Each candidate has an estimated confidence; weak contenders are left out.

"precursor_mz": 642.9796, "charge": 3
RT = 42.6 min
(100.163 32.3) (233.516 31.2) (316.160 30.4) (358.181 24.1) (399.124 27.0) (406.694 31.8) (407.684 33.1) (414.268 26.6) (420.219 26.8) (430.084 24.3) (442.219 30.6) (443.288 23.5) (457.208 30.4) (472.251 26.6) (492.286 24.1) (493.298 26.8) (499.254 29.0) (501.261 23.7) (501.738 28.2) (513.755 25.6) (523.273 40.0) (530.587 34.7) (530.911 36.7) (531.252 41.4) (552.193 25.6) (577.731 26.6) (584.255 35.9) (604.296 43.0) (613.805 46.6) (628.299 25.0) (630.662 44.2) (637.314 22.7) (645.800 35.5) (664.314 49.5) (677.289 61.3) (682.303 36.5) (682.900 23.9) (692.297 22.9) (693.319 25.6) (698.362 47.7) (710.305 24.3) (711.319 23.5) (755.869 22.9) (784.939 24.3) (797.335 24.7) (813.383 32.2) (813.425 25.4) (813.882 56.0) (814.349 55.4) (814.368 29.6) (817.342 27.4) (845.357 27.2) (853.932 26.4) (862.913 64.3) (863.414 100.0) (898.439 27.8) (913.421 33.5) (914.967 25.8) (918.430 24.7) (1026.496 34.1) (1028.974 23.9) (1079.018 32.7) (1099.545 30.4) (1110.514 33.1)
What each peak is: y7^2 407.684, y8^2 457.208, y5-18 499.254, y9^2 513.755, y11-18^2 604.296, prec-17^3 637.314, y6 677.289, y13^2 698.362, y14^2 755.869, y7-17 797.335, y15^2 813.383, y15^2 M+1 813.882, y7 814.349, y16^2 862.913, y16^2 M+1 863.414, y8 913.421, y9 1026.496
Interpretation: TTVDDGIQAIVHC(cam)PDTGK
ID confidence: 90%
Other contenders: n/a
Mods: carbamidomethylation on C13
Calculated mass: 1925.9153 Da
Mass error: +0.9 ppm
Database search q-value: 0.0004
Species: Homo sapiens
Residues the ladder does not order: G6-A9, C13-K18

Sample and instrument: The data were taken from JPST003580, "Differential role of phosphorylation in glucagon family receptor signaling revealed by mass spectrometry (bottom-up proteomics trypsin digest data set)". Biological source: Homo sapiens. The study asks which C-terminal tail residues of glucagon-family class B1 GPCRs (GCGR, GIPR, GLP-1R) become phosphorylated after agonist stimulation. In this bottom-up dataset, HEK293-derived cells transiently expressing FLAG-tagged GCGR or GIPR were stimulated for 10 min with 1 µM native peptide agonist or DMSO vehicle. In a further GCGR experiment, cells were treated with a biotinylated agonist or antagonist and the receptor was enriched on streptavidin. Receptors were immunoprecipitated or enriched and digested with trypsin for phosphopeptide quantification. The sample: strain: FreeStyle 293-F; material: cells; treatment: glucagon (1-29); dose: 1 µM; time: 10 min. Protease for the digest: trypsin.